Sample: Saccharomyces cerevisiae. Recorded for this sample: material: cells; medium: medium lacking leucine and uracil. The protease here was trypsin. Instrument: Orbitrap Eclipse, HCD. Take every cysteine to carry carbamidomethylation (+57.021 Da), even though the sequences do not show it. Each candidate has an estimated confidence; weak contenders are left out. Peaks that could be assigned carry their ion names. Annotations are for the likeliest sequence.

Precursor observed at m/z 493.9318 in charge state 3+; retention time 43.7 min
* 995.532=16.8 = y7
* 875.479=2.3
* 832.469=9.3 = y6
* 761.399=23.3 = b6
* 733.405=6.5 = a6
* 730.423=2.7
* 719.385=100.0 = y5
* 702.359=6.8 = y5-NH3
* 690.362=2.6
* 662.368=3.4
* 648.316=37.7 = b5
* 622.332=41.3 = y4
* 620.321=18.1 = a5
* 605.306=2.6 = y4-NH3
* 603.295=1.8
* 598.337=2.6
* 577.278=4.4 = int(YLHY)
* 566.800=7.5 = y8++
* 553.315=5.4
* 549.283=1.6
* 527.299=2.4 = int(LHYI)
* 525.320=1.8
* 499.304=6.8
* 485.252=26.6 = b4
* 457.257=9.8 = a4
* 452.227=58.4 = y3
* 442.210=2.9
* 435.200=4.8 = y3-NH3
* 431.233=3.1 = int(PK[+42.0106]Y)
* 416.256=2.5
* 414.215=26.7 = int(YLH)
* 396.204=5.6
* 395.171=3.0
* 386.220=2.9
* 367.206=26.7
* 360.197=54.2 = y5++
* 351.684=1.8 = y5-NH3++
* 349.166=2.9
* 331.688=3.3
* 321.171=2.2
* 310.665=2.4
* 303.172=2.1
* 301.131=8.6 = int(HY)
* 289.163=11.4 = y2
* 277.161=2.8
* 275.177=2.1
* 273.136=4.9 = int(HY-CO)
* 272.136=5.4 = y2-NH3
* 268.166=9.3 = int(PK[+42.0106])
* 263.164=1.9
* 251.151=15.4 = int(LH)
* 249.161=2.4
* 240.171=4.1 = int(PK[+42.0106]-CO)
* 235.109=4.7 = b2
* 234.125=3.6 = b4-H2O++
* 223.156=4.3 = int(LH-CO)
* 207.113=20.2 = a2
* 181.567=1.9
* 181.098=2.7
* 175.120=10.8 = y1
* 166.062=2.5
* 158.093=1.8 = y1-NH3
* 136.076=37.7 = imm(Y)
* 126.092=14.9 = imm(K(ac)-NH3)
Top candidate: AYLHYIPK[+42.0106]YNR
How sure: confident
Modifications: acetylation on K8 | Formula: C71H102N18O17 | Error: +4.4 ppm | Matched intensity: 86% | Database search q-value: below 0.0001 | Species: Saccharomyces cerevisiae | Residues the ladder does not order: A1-Y2